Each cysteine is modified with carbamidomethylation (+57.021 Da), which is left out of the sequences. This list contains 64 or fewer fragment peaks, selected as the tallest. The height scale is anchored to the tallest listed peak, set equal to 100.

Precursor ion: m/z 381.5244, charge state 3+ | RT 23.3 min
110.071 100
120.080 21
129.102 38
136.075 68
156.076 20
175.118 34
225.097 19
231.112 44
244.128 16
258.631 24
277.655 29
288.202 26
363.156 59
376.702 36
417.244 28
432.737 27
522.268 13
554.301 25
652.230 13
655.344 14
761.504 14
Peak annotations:
immonium H: 110.071
immonium F: 120.080
y1: 175.118
y4++: 277.655
y2: 288.202
y6++: 376.702
y3: 417.244
y4: 554.301
y5: 655.344
Hits:
- QFDPTHEIR - 0.99
Modifications: none
Formula: C50H75N15O16
Calculated mass: 1141.5516 Da
Precursor error: -0.2 ppm
Cleavages seen: 6 of 8
Organism: Mycolicibacterium smegmatis

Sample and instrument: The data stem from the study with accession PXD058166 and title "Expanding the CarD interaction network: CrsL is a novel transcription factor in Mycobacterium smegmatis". The sample was prepared from Mycolicibacterium smegmatis. The digest was prepared with trypsin. The instrument in this experiment was Orbitrap Fusion Lumos; ions were fragmented by HCD.